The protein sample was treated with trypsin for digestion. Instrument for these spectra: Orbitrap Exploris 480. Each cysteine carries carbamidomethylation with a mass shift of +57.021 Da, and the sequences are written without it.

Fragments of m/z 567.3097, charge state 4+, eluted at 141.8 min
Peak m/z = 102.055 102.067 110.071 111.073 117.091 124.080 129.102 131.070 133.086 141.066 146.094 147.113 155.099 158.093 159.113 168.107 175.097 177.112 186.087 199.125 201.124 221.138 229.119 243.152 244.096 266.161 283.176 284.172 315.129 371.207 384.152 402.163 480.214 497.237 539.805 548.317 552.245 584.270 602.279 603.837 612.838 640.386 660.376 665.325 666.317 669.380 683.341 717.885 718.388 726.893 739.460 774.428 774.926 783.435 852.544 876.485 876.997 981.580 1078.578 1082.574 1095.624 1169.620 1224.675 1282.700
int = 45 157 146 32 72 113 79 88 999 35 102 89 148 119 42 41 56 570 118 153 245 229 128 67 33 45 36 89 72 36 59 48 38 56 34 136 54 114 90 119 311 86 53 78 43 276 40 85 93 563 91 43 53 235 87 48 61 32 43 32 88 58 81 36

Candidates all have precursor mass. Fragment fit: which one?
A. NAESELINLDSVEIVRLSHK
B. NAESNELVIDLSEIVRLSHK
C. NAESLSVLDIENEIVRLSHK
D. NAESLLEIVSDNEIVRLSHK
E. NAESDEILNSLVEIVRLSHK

C = NAESLSVLDIENEIVRLSHK.

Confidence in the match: 90%
Marked peaks:
m/z 147.113: y_1
m/z 284.172: y_2
m/z 371.207: y_3
m/z 640.386: y_5
m/z 739.460: y_6
m/z 852.544: y_7
m/z 981.580: y_8
m/z 1095.624: y_9
m/z 548.317: y_9^2
m/z 1224.675: y_10
m/z 612.838: y_10^2
m/z 669.380: y_11^2
m/z 726.893: y_12^2
m/z 783.435: y_13^2
m/z 876.485: y_15^2
m/z 186.087: b_2
m/z 315.129: b_3
m/z 402.163: b_4
m/z 602.279: b_6
m/z 129.102: y_1-H2O
m/z 266.161: y_2-H2O
m/z 539.805: y_9-NH3^2
m/z 603.837: y_10-H2O^2
m/z 660.376: y_11-H2O^2
m/z 717.885: y_12-H2O^2
m/z 718.388: y_12-NH3^2
m/z 774.428: y_13-H2O^2
m/z 774.926: y_13-NH3^2
m/z 384.152: b_4-H2O
m/z 497.237: b_5-H2O
m/z 584.270: b_6-H2O
m/z 683.341: b_7-H2O
m/z 158.093: a_2
m/z 201.124: internal-SL
m/z 229.119: internal-LD
m/z 102.055: Imm-E
m/z 110.071: Imm-H
m/z 111.073: Imm-H 13C